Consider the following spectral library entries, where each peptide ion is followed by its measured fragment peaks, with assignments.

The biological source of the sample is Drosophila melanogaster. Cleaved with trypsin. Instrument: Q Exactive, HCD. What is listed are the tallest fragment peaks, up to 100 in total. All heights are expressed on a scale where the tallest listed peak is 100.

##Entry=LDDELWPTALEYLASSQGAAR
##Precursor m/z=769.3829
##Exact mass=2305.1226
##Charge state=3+
 m/z (Th)    I(rel)       Ion
-----------------------------
  747.373       100        y8
  676.336        76        y7
  136.076        63 immonium Y
  860.458        35        y9
 1023.520        29       y10
  512.272        25 internal PTALE
  589.304        25        y6
  473.187        23        b4
  374.214        21        y4
  159.091        20 immonium W
  360.103        17 internal DDE
  175.119        16        y1
  270.145        16 internal PTA
  772.347        15        b6
 1152.561        14       y11
  502.274        13        y5
  252.134        13 internal PTA-H2O
  344.145        11        b3
  675.333        11 internal PTALEY
  358.160        11 internal DEL
  383.230        11 internal PTAL
  586.269        10        b5
  249.160        10 internal YL-CO
  245.077        10 internal DE
  243.133         8 internal EL
  181.097         7 internal PT-H2O
  246.155         7        y2
  355.233         7
 1041.490         7        b9
  229.119         7        b2
  659.258         7
  729.365         7    y8-H2O
  300.170         7    y3-NH3
  199.107         6 internal PT
  120.081         6
  185.128         6 internal AL
 1283.618         5       b11
  658.322         5    y7-H2O
  744.356         5        a6
 1265.636         5       y12
  102.055         5 immonium E
  558.275         5        a5
  201.123         5        a2
  788.418         5
  484.275         5
  277.154         5 internal YL
  231.061         5 internal DD
  455.174         5    b4-H2O
  171.112         5 internal PT-CO
  698.351         5
  157.133         5 internal AL-CO
  727.338         4
  314.170         4 internal ALE
  544.238         4 internal DELW
 1266.655         4
  657.326         4
  541.248         4
  406.196         4 internal LEY
  188.071         4
  647.341         4
  158.092         4    y1-NH3
  427.180         4
  485.250         4    y5-NH3
  119.049         4
  317.192         4        y3
  494.261         4
 1336.691         3       y13
  130.065         3
  445.190         3        a4
  730.357         3
  185.055         3
  293.110         3 internal EY
  101.072         3 immonium Q
  415.195         3
  699.344         3
  859.457         3
  614.247         3
  272.175         3
  660.274         3
  292.129         3
 1070.552         3
  265.119         3 internal EY-CO
  185.165         3
  477.235         3 internal ALEY
  286.103         3
  357.187         3    y4-NH3
  215.139         3 internal EL-CO
 1134.548         3   y11-H2O
 1534.765         3       y15
  530.224         3
  205.098         3
  381.177         3
  411.205         2
  129.102         2
  183.113         2
  213.160         2
  388.185         2 internal LEY-H2O
  842.440         2    y9-H2O
  159.077         2 internal AS
  843.432         2    y9-NH3
P(correct): 0.99

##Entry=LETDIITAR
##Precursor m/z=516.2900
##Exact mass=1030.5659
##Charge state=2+
 m/z (Th)    I(rel)       Ion
-----------------------------
  789.446       100        y7
  215.139        90        a2
  573.371        62        y5
  243.133        50        b2
  460.287        48        y4
  199.180        42
  804.419        40
  175.119        35        y1
  355.161        32
  120.081        31
  688.400        31        y6
  347.202        27        y3
  197.128        26
  918.488        26        y8
  159.076        26
  147.113        20
  230.113        20
  486.291        20
  227.175        19
  129.102        18
  102.055        18 immonium E
  201.123        17
  576.309        15
  654.379        15
  110.072        15
  330.169        15
  705.352        14
  131.081        14
  900.477        12    y8-H2O
  130.086        12
  173.128        12
  214.155        12
  144.080        11
  183.113        10
  792.424         9
  563.353         9
  129.066         8
  185.091         8
  242.150         8
  191.118         8
  745.418         8
  628.304         8
  217.081         8
  185.164         8
  229.119         8
  136.075         8
  462.260         7
  196.145         7
  246.156         7        y2
  446.258         7
  156.076         7
  158.092         7    y1-NH3
  225.123         7    b2-H2O
  508.282         7
  678.382         7
  143.118         7
  131.118         7
  173.092         7
  407.265         7
  143.081         7
  254.149         6
  395.191         6
  128.071         6
  260.196         6
  349.181         6
  435.199         6
  171.076         6
  756.366         6
  692.337         6
  660.396         5
  310.103         5
  343.161         5
  128.107         5
  227.114         5
  101.071         5
  340.187         5
  459.207         5        b4
  253.118         5
  169.097         5
  413.199         5
  563.239         5
  485.273         5
  443.255         5
  887.412         5
  115.087         5
  489.291         5
  192.076         5
  609.298         4
  171.112         4
  600.307         4
  448.214         4
  337.150         4
  276.156         4
  183.149         4
  169.133         4
  807.359         4
  788.461         4
  453.204         4
  234.146         4
  830.496         4
P(correct): 0.99

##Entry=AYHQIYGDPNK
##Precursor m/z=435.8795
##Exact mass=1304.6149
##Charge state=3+
 m/z (Th)    I(rel)       Ion
-----------------------------
  136.076       100 immonium Y
  358.208        52        y3
  110.072        45 immonium H
  129.102        39    y1-H2O
  500.225        23        b4
  147.113        23        y1
  293.160        17
  530.256        17        y5
  130.086        14    y1-NH3
  212.103        14 internal PN
  175.119        13
  120.081        13
  266.124        12 internal HQ
  372.165        12        b3
  301.129        11 internal YH
  261.156        10        y2
  613.313        10        b5
  207.112         9        a2
  693.319         9        y6
  341.182         9    y3-NH3
  284.648         8
  210.950         8
  226.119         8
  101.071         8 immonium Q
  102.055         8
  763.381         8
  429.188         8 internal YHQ
  389.193         7
  310.176         7
  115.087         7
  382.196         7
  143.082         6
  119.049         6
  401.216         6
  538.274         6
  284.172         6
  127.050         5
  187.143         5
  340.197         5    y3-H2O
  244.166         5
  141.102         4
  233.164         4
  244.129         4    y2-NH3
  576.276         4
  213.086         4 internal DP
  473.233         4        y4
  155.093         4
  201.124         4
  173.074         3
  610.247         3
  480.571         3
  212.947         3
  546.252         3
  354.155         3    b3-H2O
  128.071         3
  323.170         3
  175.090         3
  235.145         3
  217.081         3
  167.081         3
  173.056         3 internal GD
  379.207         3 internal HQI
  246.181         3
  374.693         3
  515.273         3
  266.159         3
  230.113         3
  618.271         3
  158.093         3
  184.108         3 internal PN-CO
  263.138         3
  166.061         3
  169.097         3
  197.128         3
  173.128         2
  444.215         2
  351.212         2
  806.399         2        y7
  361.199         2
  497.249         2
  129.066         2
  258.144         2
  543.260         2
  155.082         2
  145.061         2 internal GD-CO
  156.076         2
  143.118         2
  352.178         2
  457.181         2
  336.118         2 internal YGD
  312.180         2
  171.113         2
  120.163         2
  100.076         2
  456.207         2    y4-NH3
  226.154         2
  185.092         2 internal DP-CO
  113.071         2
  214.154         2
  447.238         2
P(correct): 0.99

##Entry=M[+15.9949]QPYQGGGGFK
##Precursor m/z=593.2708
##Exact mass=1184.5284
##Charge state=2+
 m/z (Th)    I(rel)       Ion
-----------------------------
  355.070       100
  165.069        64
  910.441        50        y9
  285.009        47
  129.102        43    y1-H2O
  147.113        36        y1
  319.103        31
  239.095        31
  299.061        28
  246.181        28
  522.269        22        y6
  130.086        20    y1-NH3
  560.766        20
  303.020        19
  373.080        16
  276.101        16        b2
  857.340        15
  101.071        15 immonium Q
  418.996        14
  110.071        13
  875.345        13    b9-NH3
  167.055        13
  136.076        13 immonium Y
  813.391        11        y8
  212.103        11  b2-CH4SO
  633.300        10    y7-NH3
  295.140        10
  802.430        10
  143.081        10
  551.762         9
  939.351         9
  175.119         9
  259.074         9    b2-NH3
  120.081         9 immonium F
  244.165         8
  677.290         7
  291.108         7
  650.329         7        y7
  286.009         7
  221.084         7
  921.343         6
  412.256         6
  341.218         6
  389.181         6 internal QPY
  229.155         6
  583.760         6
  584.260         6 prec-H2O++
  602.256         6
  659.283         6
  233.129         6      y5++
  128.071         5
  268.977         5
  195.076         5
  455.723         5      y9++
  344.975         5
  173.128         5
  415.036         5
  465.241         5        y5
  187.107         5
 1021.471         4   y10-NH3
  102.055         4
  155.081         4
  686.335         4
  866.423         4
  301.092         4
  501.723         4
  574.266         4
  115.086         4
  632.312         4
  224.103         4
  340.125         4
  184.071         4
  620.269         4
  565.257         4
  275.114         3
  226.119         3
  543.753         3
  261.123         3
  736.334         3
  893.419         3    y9-NH3
  149.045         3
  778.341         3
  521.232         3
  216.098         3
  461.174         3
  433.183         3
  480.588         3
  281.051         3
  742.312         3
  232.140         3
  323.170         3
  437.711         3
  557.311         3
  158.092         3
  581.260         3
  974.422         3
  912.439         3
  201.123         3
  946.429         3
  184.108         3
P(correct): 0.99

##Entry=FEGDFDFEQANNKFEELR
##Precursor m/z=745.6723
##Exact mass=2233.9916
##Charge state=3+
 m/z (Th)    I(rel)       Ion
-----------------------------
  120.081       100 immonium F
  249.123        38        a2
  277.118        16        b2
 1120.573        11        y9
  288.203        10        y2
  159.092         9
  693.356         8        y5
  980.448         8 y16++ isotope
  136.076         8
  175.119         8        y1
  263.102         8 internal DF
  186.091         8
 1049.537         7        y8
 1248.632         7       y10
  102.055         7 immonium E
  417.245         6        y3
  110.071         6
  129.102         6
  763.377         6 y12++ isotope
  979.948         5     y16++
  546.287         5        y4
  762.874         5     y12++
  235.108         5 internal DF-CO
  791.367         5
  820.391         4     y13++
  101.071         4 immonium Q
  935.498         4        y7
  173.128         4
  103.054         4
  435.150         4 internal GDFD
 1377.684         4       y11
  821.455         4        y6
  894.422         4 y14++ isotope
  890.438         4
  147.113         4
  546.183         3
  689.847         3 y11++ isotope
 1231.609         3   y10-NH3
  893.921         3     y14++
  159.112         3
  130.065         3
  689.342         3     y11++
 1032.512         3    y8-NH3
  201.123         3
  412.219         3
  334.139         2        b3
  616.311         2 y10-NH3++
  284.086         2
  130.086         2
  971.431         2 y16-NH3++
  320.123         2 internal GDF
  613.330         2
  449.162         2        b4
  231.113         2
  378.129         2 internal DFD
  677.405         2
  624.818         2     y10++
  971.945         2
  733.430         2
  582.217         2
 1103.545         2    y9-NH3
  129.066         2
  563.258         2
  240.098         2 internal EQ-H2O
 1044.471         2     y17++
  127.050         2
  202.082         2
  403.159         2
  711.254         2
  754.861         2 y12-NH3++ isotope
  215.138         2
  169.097         2
 1105.561         2
  680.837         2 y11-H2O++ isotope
  676.341         1
  226.119         1
  405.119         1
  258.108         1 internal EQ
  392.144         1 internal DFE
  173.056         1 internal GD
  211.144         1
  983.486         1
  302.095         1
  183.149         1
  530.333         1
 1360.651         1   y11-NH3
 1035.956         1 y17-NH3++
  430.229         1
  680.332         1 y11-H2O++
  132.081         1
  185.165         1
  921.446         1
  377.122         1
  697.349         1
  754.363         1 y12-NH3++
  230.113         1 internal EQ-CO
  431.153         1    b4-H2O
  187.144         1
 1003.520         1
  204.102         1
P(correct): 0.99